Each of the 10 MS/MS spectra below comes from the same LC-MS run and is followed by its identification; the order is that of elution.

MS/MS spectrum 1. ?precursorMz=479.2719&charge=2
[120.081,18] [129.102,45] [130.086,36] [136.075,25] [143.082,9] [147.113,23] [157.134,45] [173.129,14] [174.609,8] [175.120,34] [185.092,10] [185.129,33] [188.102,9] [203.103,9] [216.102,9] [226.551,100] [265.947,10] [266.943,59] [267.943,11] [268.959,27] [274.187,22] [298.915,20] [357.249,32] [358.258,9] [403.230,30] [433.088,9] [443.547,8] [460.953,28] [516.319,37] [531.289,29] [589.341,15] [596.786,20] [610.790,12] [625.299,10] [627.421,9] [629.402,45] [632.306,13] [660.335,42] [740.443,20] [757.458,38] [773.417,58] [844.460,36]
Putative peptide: LALEQVER (0.99)
Molecular formula: C41H72N12O14
Precursor error: +0.2 ppm
Assigned peaks: 773.42 (y6+), 157.13 (a2+), 660.34 (y5+), 844.46 (y7+), 175.12 (y1+), 185.13 (b2+), 403.23 (y3+), 531.29 (y4+)

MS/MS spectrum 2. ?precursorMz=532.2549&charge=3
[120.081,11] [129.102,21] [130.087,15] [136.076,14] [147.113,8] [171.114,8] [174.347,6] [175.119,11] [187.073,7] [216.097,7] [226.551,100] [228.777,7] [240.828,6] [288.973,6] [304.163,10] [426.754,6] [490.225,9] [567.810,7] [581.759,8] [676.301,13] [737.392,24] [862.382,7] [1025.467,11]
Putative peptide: LGVYHYSVGEGEER (0.99)
Molecular formula: C70H103N19O24
Precursor error: +0.3 ppm
Assigned peaks: 136.08 (imm(Y)), 676.30 (y6+), 175.12 (y1+), 1025.47 (y9+), 304.16 (y2+), 490.23 (y4+), 581.76 (y10++), 171.11 (b2+), 862.38 (y8+)

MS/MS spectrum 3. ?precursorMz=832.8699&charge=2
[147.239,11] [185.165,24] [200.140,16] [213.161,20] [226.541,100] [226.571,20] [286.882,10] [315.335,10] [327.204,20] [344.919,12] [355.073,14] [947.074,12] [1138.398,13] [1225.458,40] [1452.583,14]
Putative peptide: LVNLSDEEC[Carbamidomethyl]AEEEK (0.90)
Molecular formula: C67H109N17O30S
Precursor error: +0.3 ppm
Assigned peaks: 1225.46 (y10+), 185.17 (a2+), 327.20 (b3+), 213.16 (b2+), 1452.58 (y12+)

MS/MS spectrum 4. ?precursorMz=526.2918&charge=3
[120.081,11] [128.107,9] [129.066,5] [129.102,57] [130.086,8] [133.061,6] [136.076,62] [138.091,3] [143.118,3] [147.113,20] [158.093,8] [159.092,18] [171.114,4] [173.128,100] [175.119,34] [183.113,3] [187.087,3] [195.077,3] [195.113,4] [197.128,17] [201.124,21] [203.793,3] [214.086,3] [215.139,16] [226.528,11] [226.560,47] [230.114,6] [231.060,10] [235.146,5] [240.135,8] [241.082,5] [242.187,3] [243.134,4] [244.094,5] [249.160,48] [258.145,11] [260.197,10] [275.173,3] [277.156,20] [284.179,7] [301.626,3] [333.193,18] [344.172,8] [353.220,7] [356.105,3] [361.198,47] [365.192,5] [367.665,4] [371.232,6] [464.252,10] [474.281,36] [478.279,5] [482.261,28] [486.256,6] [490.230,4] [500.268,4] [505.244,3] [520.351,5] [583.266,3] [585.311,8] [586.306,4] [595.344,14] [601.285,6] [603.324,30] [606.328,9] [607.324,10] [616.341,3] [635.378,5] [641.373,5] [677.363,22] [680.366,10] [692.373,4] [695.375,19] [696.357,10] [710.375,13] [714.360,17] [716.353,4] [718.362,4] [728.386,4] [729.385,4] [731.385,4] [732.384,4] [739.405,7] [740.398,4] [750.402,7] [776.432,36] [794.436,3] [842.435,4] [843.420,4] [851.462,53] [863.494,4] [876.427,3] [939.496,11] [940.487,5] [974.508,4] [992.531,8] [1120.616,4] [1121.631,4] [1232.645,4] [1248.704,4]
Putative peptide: VTQQKEIDDFLIK (0.99)
Molecular formula: C71H117N17O23
Precursor error: +1.7 ppm
Assigned peaks: 173.13 (a2+), 129.10 (y1-H2O+), 201.12 (b2+), 147.11 (y1+), 120.08 (imm(F)), 680.37 (y11-NH3++), 260.20 (y2+), 992.53 (y8+), 130.09 (y1-NH3+), 353.22 (KEI-H2O internal), 750.40 (y6+), 739.41 (y12++), 486.26 (KEID internal), 371.23 (KEI internal), 635.38 (y5+), 520.35 (y4+), 863.49 (y7+), 732.38 (y6-H2O+), 974.51 (y8-H2O+), 1120.62 (y9+), 616.34 (y10-NH3++), 242.19 (y2-H2O+), 183.11 (b2-H2O+)
Further peaks fit a co-eluting peptide: LYVASSVWK (2+, m/z 526.79): 277.16 (b2+), 333.19 (y2+), 606.33 (y5+), 677.36 (y6+), 776.43 (y7+), 939.50 (y8+)

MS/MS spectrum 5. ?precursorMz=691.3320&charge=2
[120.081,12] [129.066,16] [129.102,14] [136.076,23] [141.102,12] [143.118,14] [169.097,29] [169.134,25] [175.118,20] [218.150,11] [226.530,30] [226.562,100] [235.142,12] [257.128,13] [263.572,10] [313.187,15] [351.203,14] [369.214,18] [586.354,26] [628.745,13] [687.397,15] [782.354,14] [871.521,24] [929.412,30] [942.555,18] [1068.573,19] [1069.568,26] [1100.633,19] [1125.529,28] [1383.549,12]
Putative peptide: AGQPVFFGC[Carbamidomethyl]DVGK (0.90)
Molecular formula: C62H92N16O18S
Precursor error: -0.1 ppm
Assigned peaks: 929.41 (y8+), 1125.53 (y10+), 129.07 (b2+), 129.10 (y1-H2O+), 782.35 (y7+), 257.13 (b3+), 120.08 (imm(F))

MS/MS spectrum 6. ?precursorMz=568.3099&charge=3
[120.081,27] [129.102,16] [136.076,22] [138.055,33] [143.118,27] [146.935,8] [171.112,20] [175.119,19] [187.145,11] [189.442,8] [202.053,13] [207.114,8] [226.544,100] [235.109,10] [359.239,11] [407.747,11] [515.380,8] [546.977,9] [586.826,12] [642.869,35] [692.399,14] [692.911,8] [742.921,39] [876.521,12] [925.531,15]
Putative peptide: AM[Oxidation]TVIELDRIADAIR (0.90)
Molecular formula: C72H127N21O24S
Precursor error: -0.3 ppm
Assigned peaks: 742.92 (y13++), 642.87 (y11++), 175.12 (y1+), 692.40 (y12++), 359.24 (y3+), 407.75 (y7++), 546.98 (prec-CH4SO+++)

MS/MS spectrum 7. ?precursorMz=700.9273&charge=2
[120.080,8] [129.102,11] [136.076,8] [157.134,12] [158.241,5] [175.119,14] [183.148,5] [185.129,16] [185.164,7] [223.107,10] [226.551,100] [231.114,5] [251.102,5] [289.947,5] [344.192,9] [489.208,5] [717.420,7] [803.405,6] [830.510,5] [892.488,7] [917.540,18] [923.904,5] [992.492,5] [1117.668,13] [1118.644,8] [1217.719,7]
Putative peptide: AIVSLSLTNTLLR (0.99)
Molecular formula: C62H113N17O19
Precursor error: +0.1 ppm
Assigned peaks: 917.54 (y8+), 185.13 (b2+), 175.12 (y1+), 1117.67 (y10+), 157.13 (a2+), 717.42 (y6+), 830.51 (y7+)

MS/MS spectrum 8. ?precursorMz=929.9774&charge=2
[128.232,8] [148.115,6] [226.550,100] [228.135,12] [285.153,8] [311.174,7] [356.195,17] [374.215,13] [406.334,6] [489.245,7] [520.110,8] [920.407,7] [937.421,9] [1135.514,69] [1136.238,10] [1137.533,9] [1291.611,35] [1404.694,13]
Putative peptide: VQGAVIGVPTWFDDAQR (0.99)
Molecular formula: C84H127N23O25
Precursor error: +1.6 ppm
Assigned peaks: 1135.51 (y9+), 1291.61 (y11+), 356.20 (b4+), 374.22 (y3+), 1404.69 (y12+), 228.14 (b2+), 937.42 (y7+), 285.15 (b3+), 489.25 (y4+)

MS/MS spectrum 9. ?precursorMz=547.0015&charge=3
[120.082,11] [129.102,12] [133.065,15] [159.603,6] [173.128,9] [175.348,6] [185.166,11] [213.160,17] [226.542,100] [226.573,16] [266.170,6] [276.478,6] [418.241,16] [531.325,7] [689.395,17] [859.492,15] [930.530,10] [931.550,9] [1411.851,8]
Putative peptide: VLVIGAGVAGLSAIATAR (0.90)
Molecular formula: C73H131N21O21
Precursor error: -0.1 ppm
Assigned peaks: 213.16 (b2+), 689.40 (y7+), 418.24 (y4+), 185.17 (a2+), 930.53 (y10+), 531.33 (y5+)

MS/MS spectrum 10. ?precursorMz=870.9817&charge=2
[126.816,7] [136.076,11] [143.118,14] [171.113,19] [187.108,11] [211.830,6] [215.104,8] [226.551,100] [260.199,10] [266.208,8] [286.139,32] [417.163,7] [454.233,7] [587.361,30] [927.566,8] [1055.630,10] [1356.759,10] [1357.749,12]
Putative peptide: GIDVSDVQLNLPVMLK (0.90)
Molecular formula: C77H133N19O24S
Precursor error: -0.2 ppm
Assigned peaks: 286.14 (b3+), 587.36 (y5+), 171.11 (b2+), 143.12 (a2+), 187.11 (VS internal), 260.20 (y2+), 1356.76 (y12+), 1055.63 (y9+), 215.10 (DV internal), 927.57 (y8+), 417.16 (DVSD internal), 454.23 (b5-H2O+)

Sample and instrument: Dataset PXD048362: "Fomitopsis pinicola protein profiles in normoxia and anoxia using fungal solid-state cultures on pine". The sample was obtained from Fomitopsis pinicola. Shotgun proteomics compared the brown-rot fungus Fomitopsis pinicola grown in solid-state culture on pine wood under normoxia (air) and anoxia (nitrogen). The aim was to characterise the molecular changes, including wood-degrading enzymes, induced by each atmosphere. The peptides come from proteins digested with trypsin. MS instrument: Orbitrap Exploris 480.